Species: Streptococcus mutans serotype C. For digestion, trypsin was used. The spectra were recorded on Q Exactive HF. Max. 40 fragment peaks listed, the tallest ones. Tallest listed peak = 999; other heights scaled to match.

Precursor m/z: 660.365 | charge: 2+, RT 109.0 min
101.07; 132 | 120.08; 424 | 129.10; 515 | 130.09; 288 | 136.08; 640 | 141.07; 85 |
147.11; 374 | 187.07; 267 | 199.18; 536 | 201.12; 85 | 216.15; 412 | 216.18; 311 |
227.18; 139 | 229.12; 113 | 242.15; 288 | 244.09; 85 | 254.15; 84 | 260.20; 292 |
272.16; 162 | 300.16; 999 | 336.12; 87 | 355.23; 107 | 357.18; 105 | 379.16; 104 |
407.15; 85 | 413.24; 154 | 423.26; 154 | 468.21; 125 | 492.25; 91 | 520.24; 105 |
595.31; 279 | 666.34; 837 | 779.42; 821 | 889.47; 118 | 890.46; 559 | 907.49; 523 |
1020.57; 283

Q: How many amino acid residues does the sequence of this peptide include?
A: The peptide is 12 residues long.

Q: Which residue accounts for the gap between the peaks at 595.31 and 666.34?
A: The interval measures 71.03 and matches alanine (A), residue mass 71.04.

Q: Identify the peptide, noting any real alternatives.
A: ADLLQIAGDYLK (very high)

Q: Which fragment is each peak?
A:
| m/z | ion |
|---|---|
| 147.11 | y1 |
| 260.20 | y2 |
| 423.26 | y3 |
| 595.31 | y5 |
| 666.34 | y6 |
| 779.42 | y7 |
| 907.49 | y8 |
| 1020.57 | y9 |
| 187.07 | b2 |
| 300.16 | b3 |
| 413.24 | b4 |
| 129.10 | y1-H2O |
| 130.09 | y1-NH3 |
| 889.47 | y8-H2O |
| 890.46 | y8-NH3 |
| 272.16 | a3 |
| 199.18 | internal-LL-CO |
| 201.12 | internal-DL-CO |
| 227.18 | internal-LL |
| 229.12 | internal-DL |
| 242.15 | internal-LQ |
| 244.09 | internal-AGD |
| 336.12 | internal-GDY |
| 355.23 | internal-LLQ |
| 357.18 | internal-IAGD |
| 407.15 | internal-AGDY |
| 101.07 | immonium Q |
| 136.08 | immonium Y |

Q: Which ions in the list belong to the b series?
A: b2, b3 and b4.

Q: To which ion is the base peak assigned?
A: The ion b3 accounts for m/z 300.16: the first 3 residues (ADL), charge 1+.